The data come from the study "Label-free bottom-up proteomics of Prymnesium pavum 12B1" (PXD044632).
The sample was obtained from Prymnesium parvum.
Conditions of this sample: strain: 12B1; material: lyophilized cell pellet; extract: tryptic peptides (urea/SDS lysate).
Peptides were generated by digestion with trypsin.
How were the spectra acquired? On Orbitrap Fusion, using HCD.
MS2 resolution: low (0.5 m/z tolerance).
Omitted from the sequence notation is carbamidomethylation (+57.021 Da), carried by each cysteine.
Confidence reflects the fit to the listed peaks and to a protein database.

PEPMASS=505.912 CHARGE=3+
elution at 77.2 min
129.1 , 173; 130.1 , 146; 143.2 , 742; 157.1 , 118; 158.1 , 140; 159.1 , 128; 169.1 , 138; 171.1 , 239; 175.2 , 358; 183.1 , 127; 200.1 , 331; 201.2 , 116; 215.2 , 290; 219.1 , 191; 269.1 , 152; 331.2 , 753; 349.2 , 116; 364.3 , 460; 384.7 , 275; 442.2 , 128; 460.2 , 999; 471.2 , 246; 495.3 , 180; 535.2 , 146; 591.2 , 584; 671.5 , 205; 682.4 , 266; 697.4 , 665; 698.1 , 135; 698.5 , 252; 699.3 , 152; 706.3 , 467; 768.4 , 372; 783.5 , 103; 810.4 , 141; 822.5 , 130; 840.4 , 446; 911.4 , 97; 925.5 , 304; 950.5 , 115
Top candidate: ILHMSDIDMEGVR (confidence 99%)
Formula: C63H106N18O21S2 | Calculated mass: 1514.7221 Da | Bonds covered: 8 of 12 | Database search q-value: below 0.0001 | Source protein: Tim44-like domain-containing protein (AB1Y20_004912, A0AB34IYE8) | Taxon: Prymnesium parvum
Peak assignments: 175.2 is y1 | 331.2 is y3 | 460.2 is y4 | 591.2 is y5 | 706.3 is y6 | 364.3 is b3 | 495.3 is b4 | 697.4 is b6 | 349.2 is b6^2 | 810.4 is b7 | 925.5 is b8 | 671.5 is b12^2 | 157.1 is y1-H2O | 158.1 is y1-NH3 | 442.2 is y4-H2O